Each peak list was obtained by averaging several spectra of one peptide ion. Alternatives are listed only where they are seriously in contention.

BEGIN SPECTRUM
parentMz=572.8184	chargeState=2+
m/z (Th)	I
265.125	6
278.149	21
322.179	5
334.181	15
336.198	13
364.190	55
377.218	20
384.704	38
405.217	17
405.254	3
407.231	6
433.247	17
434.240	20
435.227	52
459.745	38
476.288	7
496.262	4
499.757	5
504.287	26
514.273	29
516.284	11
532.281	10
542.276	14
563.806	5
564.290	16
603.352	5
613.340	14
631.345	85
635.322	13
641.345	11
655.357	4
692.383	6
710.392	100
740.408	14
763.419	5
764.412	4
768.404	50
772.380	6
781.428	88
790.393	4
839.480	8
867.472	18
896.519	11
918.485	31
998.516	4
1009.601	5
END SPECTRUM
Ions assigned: 710.392 [y6], 781.428 [y7], 631.345 [b6], 364.190 [b3], 435.227 [b4], 768.404 [b7], 459.745 [y8^2+], 384.704 [b7^2+], 918.485 [y8], 514.273 [y4], 504.287 [a5], 278.149 [y2], 434.240 [b8^2+], 377.218 [y3], 867.472 [b8], 405.217 [HAPV internal], 433.247 [PVHV internal], 564.290 [p-NH3^2+], 334.181 [PVH internal], 613.340 [y5], 740.408 [a7], 336.198 [a3], 516.284 [y9^2+], 532.281 [b5], 839.480 [a8], 407.231 [a4], 322.179 [LHA internal], 603.352 [a6], 499.757 [b9^2+], 563.806 [p-H2O^2+], 998.516 [b9], 496.262 [y4-H2O]
Hits:
1. (ac)-ALHAPVHVMK - 99%
PTMs: acetylation on the N-terminus; Monoisotopic mass: 1143.6223 Da; Cleavages seen: 9 of 9

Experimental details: The sample was obtained from Zea mays. Spectra were acquired by CID fragmentation.